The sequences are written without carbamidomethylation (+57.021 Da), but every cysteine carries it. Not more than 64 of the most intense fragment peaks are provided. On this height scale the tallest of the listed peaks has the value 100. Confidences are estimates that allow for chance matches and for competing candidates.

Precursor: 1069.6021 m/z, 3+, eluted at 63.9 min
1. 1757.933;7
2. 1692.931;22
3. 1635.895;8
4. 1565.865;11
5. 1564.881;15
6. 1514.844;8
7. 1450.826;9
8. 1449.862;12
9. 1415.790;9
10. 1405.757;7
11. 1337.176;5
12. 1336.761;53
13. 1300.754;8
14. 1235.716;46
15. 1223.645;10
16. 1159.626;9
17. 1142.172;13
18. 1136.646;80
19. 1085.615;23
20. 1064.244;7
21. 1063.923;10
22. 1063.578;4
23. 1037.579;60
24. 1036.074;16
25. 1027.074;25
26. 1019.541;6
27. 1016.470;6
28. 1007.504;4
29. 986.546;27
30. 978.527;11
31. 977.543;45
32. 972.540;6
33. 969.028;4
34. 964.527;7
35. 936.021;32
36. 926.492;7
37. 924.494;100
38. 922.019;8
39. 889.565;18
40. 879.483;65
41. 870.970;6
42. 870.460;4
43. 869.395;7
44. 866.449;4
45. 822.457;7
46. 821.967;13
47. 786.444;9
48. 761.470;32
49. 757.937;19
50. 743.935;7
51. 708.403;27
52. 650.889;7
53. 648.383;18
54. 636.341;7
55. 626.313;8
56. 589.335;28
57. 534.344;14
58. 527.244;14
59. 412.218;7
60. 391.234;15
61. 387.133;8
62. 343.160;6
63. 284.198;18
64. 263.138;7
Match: GLILHNIKPSNIDVGADLTVVLPTHPTPFK
ID confidence: confident, 99%
PTMs: none; Chemical formula: C148H240N38O41; Calculated mass: 3205.7863 Da; Mass error: -0.6 ppm; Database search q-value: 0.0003; Source protein: Apolipophorin (PSYICH_LOCUS3168, A0A9P0CET2); Organism: Psylliodes chrysocephalus; Order not fixed by the main ion series: G1-I3, P9-I12, P23-H25, P26-T27, P28-K30
Identified fragments: 284.198 b3; 343.160 int(NID); 391.234 y3; 412.218 int(PSNI); 527.244 int(PSNID); 534.344 b5; 589.335 y5; 626.313 int(PSNIDV); 648.383 b6; 650.889 b12²⁺; 708.403 b13²⁺; 757.937 b14²⁺; 761.470 b7; 786.444 b15²⁺; 821.967 b16²⁺; 870.970 b17-NH3²⁺; 879.483 b17²⁺; 889.565 b8; 924.494 y8; 936.021 b18²⁺; 977.543 b19-H2O²⁺; 986.546 b19²⁺; 1027.074 b20-H2O²⁺; 1036.074 b20²⁺; 1037.579 y9; 1063.923 p-NH3³⁺; 1085.615 b21²⁺; 1136.646 y10; 1142.172 b22²⁺; 1159.626 y22²⁺; 1235.716 y11; 1300.754 b12; 1336.761 y12; 1405.757 y26²⁺; 1415.790 b13; 1449.862 y13; 1514.844 b14; 1564.881 y14; 1635.895 y15; 1692.931 y16; 1757.933 b17

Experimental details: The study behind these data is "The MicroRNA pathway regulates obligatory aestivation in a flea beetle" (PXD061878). Sample organism: Psylliodes chrysocephalus. Sample details: material: whole body, adult females (pool of 4). The proteins were cleaved with trypsin. Instrument: Q Exactive; fragmentation: HCD.